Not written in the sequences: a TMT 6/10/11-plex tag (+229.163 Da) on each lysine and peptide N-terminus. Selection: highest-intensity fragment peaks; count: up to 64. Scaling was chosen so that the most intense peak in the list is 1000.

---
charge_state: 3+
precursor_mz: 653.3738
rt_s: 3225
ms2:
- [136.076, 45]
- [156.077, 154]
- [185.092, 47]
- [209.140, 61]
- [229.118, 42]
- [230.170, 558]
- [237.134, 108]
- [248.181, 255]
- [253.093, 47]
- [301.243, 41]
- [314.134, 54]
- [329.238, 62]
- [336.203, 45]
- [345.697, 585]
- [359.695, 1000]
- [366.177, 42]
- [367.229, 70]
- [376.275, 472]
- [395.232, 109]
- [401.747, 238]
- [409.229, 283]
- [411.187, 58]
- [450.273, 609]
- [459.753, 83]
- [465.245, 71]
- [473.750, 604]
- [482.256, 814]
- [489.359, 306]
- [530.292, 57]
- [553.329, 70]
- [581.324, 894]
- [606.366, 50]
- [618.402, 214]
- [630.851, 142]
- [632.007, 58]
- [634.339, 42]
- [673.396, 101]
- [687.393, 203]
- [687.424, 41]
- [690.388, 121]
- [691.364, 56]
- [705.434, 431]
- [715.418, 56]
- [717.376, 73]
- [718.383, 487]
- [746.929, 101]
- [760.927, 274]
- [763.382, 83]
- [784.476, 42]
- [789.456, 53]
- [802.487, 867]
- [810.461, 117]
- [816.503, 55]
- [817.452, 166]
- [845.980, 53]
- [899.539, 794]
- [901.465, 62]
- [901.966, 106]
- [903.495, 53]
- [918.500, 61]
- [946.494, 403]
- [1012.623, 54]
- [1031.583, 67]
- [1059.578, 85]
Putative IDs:
  HDVHVELPPSELK (confident)
PTMs: only the fixed ones; Molecular formula: C83[13C]8H146N20[15N]2O25; Monoisotopic mass: 1957.1039 Da; Precursor mass error: -2.2 ppm; Share of listed intensity explained: 78%; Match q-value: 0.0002; Protein match: Drosophila dodeca-satellite protein 1 (Dp1, Q9U982); Taxon: Drosophila melanogaster; Stretches of unproven order: none
Fragment assignments: {"185.092": "int(PS)", "209.140": "int(VH-CO)", "229.118": "int(VE)", "230.170": "cleaved tag", "237.134": "int(VH)", "314.134": "int(PSE)", "336.203": "int(VHV)", "359.695": "b4 2+", "366.177": "int(HVE)", "367.229": "b1", "376.275": "y1", "395.232": "int(LPPS)", "401.747": "y5 2+", "409.229": "b5 2+", "411.187": "int(PPSE)", "450.273": "y6 2+", "465.245": "int(VHVE)", "473.750": "b6 2+", "482.256": "b2", "489.359": "y2", "530.292": "b7 2+", "553.329": "a3", "581.324": "b3", "618.402": "y3", "687.424": "y4-H2O", "690.388": "a4", "705.434": "y4", "718.383": "b4", "784.476": "y5-H2O", "789.456": "a5", "802.487": "y5", "817.452": "b5", "899.539": "y6", "918.500": "a6", "946.494": "b6", "1012.623": "y7", "1031.583": "a7", "1059.578": "b7"}

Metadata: Organism: Drosophila melanogaster. Recorded for this sample: run type: fraction series; strain: w1118; material: thorax (skeletal muscle), male; mixed conditions: age 1 week and 8 weeks; fraction: 9. Protein digestion was performed with trypsin. The spectra come from Orbitrap Fusion, and fragmentation was by HCD.